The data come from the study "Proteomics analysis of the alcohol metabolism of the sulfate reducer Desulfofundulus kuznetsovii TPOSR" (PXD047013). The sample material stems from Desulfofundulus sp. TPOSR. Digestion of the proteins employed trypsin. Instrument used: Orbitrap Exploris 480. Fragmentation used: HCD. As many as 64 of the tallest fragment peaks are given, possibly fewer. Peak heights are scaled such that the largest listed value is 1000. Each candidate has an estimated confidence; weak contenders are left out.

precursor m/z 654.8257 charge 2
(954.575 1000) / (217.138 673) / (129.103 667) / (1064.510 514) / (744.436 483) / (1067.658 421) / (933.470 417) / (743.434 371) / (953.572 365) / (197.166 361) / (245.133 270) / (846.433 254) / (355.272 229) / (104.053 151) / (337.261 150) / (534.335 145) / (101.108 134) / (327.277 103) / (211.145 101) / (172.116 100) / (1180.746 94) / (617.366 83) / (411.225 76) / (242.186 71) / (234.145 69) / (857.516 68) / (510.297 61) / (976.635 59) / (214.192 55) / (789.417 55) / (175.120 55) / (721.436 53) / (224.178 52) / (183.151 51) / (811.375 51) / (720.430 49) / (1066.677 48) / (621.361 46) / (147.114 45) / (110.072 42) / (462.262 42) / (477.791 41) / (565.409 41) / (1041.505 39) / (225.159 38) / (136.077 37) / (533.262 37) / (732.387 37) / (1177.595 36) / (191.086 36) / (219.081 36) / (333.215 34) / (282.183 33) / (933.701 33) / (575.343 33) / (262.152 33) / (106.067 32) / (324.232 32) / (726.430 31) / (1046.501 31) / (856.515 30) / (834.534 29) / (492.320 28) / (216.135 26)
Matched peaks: imm. M = 104.053 | y1 = 175.120 | a2 = 217.138 | b2 = 245.133 | y2 = 262.152 | y5 = 617.366 | y6 = 732.387 | y7 = 789.417 | y8 = 846.433 | y9 = 933.470 | y10-H2O = 1046.501 | y10 = 1064.510 | y11 = 1177.595
Match: MIMSGGDELLSR - 90%
Molecular formula: C53H93N15O19S2
Intensity explained: 29%
Bond coverage: 9 of 11
Neutral mass: 1307.637 Da
Stretches of unproven order: E8-L10
Likely co-fragmented peptide: KILPIPAIEVSK, 2+, precursor 654.42. Ions: y1 = 147.114 | y2 = 234.145 | b2 = 242.186 | y3 = 333.215 | b3 = 355.272 | y4 = 462.262 | b5 = 565.409 | y5 = 575.343 | y7 = 743.434 | y8 = 856.515 | y9 = 953.572